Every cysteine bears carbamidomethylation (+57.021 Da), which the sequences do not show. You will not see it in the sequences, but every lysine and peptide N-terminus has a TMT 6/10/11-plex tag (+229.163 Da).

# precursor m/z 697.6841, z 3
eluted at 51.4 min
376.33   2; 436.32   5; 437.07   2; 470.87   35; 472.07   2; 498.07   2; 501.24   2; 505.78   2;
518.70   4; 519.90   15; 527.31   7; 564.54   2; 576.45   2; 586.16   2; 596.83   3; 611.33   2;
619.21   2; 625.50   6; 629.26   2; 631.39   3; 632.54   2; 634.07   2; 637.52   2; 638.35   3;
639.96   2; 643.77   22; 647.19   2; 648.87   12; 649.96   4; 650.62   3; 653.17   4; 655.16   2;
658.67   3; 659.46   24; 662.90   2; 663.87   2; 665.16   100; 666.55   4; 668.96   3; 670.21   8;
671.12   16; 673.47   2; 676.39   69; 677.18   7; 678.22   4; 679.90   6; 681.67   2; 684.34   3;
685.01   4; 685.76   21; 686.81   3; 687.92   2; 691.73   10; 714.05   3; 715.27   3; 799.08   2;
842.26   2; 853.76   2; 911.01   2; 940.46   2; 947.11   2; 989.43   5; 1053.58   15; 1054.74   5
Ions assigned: 1053.58 is y8; 527.31 is y8 2+; 519.90 is b7 2+; 596.83 is b9 2+; 625.50 is b10 2+; 668.96 is b11 2+; 501.24 is b3-H2O; 940.46 is b7-H3PO4; 470.87 is b7-H3PO4 2+; 665.16 is parent-H3PO4 3+; 691.73 is parent-H2O 3+; 1054.74 is y8 isotope
Proposed peptide: TSTPVRS[+79.9663]PGGSTM[+15.9949]MK
Confidence: 85%
Alternative assignments: another sequence or form, 15%
PTMs: phosphorylation on S7 and oxidation on M13
Monoisotopic mass: 2090.0307 Da
Precursor mass error: -0.1 ppm
Bonds covered: 4 of 14
Organism: Mus musculus
Stretches of unproven order: T1-S7, P8-G9, T12-K15

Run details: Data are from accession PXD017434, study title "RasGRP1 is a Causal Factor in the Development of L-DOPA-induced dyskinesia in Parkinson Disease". The sample was taken from Mus musculus. The sample: material: striatum; treatment: L-DOPA; extract: phosphopeptide enrichment (Fe-NTA). Proteolysis: trypsin. Recorded with CID fragmentation (instrument: Orbitrap Fusion). Low-resolution MS/MS; allow 0.5 m/z on fragment masses.